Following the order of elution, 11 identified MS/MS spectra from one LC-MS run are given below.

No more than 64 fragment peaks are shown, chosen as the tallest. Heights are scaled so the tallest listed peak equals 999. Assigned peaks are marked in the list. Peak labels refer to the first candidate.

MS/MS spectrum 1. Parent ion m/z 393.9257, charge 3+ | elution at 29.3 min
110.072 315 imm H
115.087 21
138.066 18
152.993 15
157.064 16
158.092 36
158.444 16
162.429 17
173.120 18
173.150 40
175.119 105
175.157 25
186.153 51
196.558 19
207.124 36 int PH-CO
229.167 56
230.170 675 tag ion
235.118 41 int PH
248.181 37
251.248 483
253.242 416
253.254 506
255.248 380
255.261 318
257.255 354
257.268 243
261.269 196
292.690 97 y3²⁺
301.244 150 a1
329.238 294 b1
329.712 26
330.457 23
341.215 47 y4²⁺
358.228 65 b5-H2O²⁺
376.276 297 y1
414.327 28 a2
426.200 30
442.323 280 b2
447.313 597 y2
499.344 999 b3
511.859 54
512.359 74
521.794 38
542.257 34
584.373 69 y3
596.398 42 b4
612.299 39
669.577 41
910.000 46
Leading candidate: [TMT6plex]-VLGPHAK[TMT6plex] (almost certain)
Modified residues: a TMT 6/10/11-plex tag on the N-terminus and a TMT 6/10/11-plex tag on K7
Elemental formula: C49[13C]8H96N12[15N]2O12
Calculated mass: 1178.7541 Da
Organism: Pisum sativum

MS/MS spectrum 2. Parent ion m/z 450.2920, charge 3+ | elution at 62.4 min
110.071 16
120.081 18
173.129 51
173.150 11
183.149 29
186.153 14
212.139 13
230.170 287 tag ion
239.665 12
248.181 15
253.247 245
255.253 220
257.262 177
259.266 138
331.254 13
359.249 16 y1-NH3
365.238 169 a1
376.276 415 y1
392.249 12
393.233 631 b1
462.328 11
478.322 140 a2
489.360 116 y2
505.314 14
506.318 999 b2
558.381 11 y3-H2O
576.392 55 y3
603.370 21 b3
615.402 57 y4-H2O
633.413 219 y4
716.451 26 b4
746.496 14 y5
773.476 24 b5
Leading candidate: [TMT6plex]-YLPIGSLK[TMT6plex] (almost certain)
Modified residues: a TMT 6/10/11-plex tag on the N-terminus and a TMT 6/10/11-plex tag on K8
Elemental formula: C59[13C]8H111N11[15N]2O15
Calculated mass: 1347.8532 Da
Organism: Pisum sativum

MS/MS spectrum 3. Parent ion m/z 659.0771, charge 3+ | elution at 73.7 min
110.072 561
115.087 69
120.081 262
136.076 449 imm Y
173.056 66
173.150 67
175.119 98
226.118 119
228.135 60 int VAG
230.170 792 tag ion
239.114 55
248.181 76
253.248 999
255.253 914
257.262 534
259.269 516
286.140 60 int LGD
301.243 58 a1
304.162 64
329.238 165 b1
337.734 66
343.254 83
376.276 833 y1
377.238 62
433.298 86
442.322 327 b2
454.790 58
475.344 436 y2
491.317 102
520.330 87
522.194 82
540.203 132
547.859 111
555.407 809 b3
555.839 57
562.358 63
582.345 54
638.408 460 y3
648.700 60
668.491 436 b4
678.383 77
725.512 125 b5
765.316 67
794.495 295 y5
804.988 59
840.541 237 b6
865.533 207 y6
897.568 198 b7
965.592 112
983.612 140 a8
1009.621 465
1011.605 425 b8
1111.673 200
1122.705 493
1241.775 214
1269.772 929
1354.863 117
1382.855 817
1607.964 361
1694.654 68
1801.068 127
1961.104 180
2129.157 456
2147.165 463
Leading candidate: [TMT6plex]-VIILGDGNVAGVYVK[TMT6plex] (highly likely)
Modified residues: a TMT 6/10/11-plex tag on the N-terminus and a TMT 6/10/11-plex tag on K15
Elemental formula: C86[13C]8H157N19[15N]2O24
Calculated mass: 1974.1919 Da
Organism: Pisum sativum

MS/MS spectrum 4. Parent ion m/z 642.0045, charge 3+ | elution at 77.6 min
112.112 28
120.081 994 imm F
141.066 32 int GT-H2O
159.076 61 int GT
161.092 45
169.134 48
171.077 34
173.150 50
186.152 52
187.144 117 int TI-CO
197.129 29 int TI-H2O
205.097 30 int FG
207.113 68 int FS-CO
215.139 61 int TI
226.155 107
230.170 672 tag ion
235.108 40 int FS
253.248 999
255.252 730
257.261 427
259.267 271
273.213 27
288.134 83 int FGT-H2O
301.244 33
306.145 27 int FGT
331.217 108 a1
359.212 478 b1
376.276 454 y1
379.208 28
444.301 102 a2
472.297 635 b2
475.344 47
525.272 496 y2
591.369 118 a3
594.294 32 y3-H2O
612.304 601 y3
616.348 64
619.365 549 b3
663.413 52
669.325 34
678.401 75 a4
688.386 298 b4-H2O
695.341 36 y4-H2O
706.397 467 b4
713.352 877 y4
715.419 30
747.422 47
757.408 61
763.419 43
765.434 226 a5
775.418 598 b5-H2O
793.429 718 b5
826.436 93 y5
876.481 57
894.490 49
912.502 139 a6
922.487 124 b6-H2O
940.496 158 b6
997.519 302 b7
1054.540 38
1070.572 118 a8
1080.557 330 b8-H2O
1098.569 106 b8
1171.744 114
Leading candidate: [+229.1629]-ELFSSFGTITSC[+45.9877]K[+229.1629] (highly likely)
Organism: Pisum sativum

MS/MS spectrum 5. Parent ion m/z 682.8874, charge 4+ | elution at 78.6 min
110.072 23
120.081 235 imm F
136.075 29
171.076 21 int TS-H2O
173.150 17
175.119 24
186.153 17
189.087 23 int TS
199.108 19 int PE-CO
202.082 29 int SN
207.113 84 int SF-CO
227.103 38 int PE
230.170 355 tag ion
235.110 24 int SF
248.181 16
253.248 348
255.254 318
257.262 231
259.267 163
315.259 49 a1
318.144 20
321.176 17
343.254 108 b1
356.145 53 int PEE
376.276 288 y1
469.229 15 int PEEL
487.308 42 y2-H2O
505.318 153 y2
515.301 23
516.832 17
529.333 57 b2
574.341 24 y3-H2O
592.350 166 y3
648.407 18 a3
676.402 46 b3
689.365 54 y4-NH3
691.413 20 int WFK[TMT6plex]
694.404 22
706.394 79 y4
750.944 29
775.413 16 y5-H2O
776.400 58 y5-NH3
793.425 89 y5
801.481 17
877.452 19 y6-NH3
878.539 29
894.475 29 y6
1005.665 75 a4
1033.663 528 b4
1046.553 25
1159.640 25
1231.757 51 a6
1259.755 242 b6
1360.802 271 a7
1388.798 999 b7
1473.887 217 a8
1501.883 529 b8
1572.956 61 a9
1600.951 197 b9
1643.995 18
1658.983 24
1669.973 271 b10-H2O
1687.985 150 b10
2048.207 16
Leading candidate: [TMT6plex]-LWFK[TMT6plex]PEELVSFTSNSEK[TMT6plex] (almost certain)
Modified residues: a TMT 6/10/11-plex tag on the N-terminus, a TMT 6/10/11-plex tag on K4 and a TMT 6/10/11-plex tag on K17
Elemental formula: C119[13C]12H201N24[15N]3O35
Calculated mass: 2727.5092 Da

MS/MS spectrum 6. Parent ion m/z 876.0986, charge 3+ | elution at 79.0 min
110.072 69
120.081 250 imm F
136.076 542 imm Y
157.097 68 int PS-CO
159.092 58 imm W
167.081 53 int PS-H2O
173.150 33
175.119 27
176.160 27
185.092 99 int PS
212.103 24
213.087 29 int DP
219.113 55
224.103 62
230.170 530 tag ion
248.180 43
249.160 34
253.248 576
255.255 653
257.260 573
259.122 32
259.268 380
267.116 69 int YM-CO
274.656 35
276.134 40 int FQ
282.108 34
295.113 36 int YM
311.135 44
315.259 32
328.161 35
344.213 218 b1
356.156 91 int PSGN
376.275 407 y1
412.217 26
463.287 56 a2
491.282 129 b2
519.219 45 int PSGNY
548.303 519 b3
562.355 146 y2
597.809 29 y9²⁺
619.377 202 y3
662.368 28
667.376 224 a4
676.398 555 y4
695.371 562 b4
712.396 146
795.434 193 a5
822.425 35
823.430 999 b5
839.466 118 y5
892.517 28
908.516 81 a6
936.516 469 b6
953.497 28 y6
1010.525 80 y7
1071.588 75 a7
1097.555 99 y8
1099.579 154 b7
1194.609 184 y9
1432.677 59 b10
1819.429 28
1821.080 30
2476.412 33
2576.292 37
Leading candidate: [TMT6plex]-NFGFQLYMSDPSGNYGGWK[TMT6plex] (almost certain)
Modified residues: a TMT 6/10/11-plex tag on the N-terminus and a TMT 6/10/11-plex tag on K19
Elemental formula: C116[13C]8H174N26[15N]2O33S
Calculated mass: 2625.2728 Da

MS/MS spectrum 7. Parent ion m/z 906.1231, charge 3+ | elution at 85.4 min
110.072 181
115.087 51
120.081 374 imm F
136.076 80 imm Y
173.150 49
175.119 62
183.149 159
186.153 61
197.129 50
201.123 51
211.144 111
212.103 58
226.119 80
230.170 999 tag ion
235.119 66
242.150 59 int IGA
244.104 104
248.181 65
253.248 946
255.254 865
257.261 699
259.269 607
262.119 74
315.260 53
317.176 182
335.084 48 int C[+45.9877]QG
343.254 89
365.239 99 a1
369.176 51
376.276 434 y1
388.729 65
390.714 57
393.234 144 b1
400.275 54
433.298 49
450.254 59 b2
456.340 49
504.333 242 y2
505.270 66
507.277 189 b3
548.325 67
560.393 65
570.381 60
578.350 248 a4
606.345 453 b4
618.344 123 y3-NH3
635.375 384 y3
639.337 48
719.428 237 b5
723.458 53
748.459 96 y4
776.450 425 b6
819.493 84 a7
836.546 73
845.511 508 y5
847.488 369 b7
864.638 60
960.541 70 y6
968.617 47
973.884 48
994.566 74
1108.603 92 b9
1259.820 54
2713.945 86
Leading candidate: [+229.1629]-YGGVIGAFNC[+45.9877]QGAGWDPIMQK[+229.1629] (highly likely)

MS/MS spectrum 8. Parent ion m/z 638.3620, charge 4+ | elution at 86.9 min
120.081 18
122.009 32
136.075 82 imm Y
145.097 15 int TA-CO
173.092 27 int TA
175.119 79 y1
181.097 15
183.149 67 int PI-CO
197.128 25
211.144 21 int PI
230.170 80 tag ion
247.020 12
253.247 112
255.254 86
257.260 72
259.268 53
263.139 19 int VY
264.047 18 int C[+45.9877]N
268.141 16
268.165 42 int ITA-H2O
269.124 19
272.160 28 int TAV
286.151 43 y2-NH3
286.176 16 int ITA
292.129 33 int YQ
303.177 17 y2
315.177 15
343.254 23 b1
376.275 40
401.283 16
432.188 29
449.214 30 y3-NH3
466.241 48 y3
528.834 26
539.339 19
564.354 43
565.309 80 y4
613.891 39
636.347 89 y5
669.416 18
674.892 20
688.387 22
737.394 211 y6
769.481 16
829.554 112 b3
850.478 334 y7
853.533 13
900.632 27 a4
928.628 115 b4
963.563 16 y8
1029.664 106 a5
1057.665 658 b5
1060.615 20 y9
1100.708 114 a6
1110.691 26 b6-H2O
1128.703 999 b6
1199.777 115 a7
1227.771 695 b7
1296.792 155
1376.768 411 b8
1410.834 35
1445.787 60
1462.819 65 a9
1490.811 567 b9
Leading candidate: [+229.1629]-LK[+229.1629]EVEAVC[+45.9877]NPIITAVYQR (highly likely)

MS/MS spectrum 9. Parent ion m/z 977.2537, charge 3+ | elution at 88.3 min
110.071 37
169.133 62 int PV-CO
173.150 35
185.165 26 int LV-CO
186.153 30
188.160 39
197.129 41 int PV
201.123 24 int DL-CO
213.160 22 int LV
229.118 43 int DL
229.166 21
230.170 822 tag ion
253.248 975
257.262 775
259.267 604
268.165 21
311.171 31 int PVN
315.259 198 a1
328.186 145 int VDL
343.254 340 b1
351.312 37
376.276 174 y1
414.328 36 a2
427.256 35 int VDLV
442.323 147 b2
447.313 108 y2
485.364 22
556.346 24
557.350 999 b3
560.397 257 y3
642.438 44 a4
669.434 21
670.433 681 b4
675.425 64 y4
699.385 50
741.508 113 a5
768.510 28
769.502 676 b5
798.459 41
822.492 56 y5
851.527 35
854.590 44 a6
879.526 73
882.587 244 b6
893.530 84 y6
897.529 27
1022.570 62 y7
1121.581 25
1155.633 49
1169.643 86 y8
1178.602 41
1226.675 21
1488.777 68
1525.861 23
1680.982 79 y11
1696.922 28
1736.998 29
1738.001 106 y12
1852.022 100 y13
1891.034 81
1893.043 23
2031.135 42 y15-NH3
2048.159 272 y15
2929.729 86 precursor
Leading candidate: [TMT6plex]-LVDLVIPVNGPGK[TMT6plex]FEAFDLAK[TMT6plex] (almost certain)
Modified residues: a TMT 6/10/11-plex tag on the N-terminus, a TMT 6/10/11-plex tag on K13 and a TMT 6/10/11-plex tag on K21
Elemental formula: C130[13C]12H228N27[15N]3O35
Calculated mass: 2928.7297 Da

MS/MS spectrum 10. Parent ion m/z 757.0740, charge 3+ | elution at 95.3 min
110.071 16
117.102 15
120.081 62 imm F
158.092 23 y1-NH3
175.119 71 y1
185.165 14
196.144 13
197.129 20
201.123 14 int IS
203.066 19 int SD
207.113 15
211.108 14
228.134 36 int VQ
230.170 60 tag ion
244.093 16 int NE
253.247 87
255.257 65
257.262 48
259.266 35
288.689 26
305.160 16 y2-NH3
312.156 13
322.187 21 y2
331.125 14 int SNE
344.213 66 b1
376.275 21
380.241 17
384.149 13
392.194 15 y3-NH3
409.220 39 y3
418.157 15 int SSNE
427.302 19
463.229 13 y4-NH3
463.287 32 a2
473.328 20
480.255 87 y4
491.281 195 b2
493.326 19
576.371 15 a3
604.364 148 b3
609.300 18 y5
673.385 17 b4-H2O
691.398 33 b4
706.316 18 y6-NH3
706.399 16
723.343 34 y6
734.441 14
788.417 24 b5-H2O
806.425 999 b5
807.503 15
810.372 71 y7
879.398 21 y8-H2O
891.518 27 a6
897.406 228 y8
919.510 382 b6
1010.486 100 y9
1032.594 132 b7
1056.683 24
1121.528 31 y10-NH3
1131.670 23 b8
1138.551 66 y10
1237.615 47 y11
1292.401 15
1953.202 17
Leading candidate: [TMT6plex]-NFISDIIVQLSSNEASFR (almost certain)
Modified residues: a TMT 6/10/11-plex tag on the N-terminus
Elemental formula: C98[13C]4H162N25[15N]O32
Calculated mass: 2268.1953 Da

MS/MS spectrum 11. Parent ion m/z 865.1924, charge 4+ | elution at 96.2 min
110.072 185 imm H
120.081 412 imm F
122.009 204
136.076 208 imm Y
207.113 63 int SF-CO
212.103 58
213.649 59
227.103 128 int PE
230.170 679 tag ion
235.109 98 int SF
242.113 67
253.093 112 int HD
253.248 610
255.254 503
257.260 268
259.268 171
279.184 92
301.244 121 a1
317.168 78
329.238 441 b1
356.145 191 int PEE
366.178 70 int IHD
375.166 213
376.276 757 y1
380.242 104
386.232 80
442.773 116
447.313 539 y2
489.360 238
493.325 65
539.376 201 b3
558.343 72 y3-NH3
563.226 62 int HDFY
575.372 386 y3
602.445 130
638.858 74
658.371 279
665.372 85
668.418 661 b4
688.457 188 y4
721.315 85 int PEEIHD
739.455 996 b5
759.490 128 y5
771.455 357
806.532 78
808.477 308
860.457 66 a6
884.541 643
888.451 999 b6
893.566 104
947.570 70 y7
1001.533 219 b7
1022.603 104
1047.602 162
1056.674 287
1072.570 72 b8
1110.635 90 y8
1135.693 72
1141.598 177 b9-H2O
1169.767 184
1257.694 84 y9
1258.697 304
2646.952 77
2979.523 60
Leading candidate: [+229.1629]-VPLEAC[+45.9877]LASFSSPEEIHDFYSTALQAK[+229.1629] (highly likely)
Organism: Pisum sativum

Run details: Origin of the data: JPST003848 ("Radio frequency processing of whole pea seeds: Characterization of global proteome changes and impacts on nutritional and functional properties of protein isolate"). Organism of origin: Lathyrus oleraceus subsp. oleraceus. Recorded for this sample: material: seed protein isolate. Protein cleavage by trypsin. Note that the instrument was Q Exactive.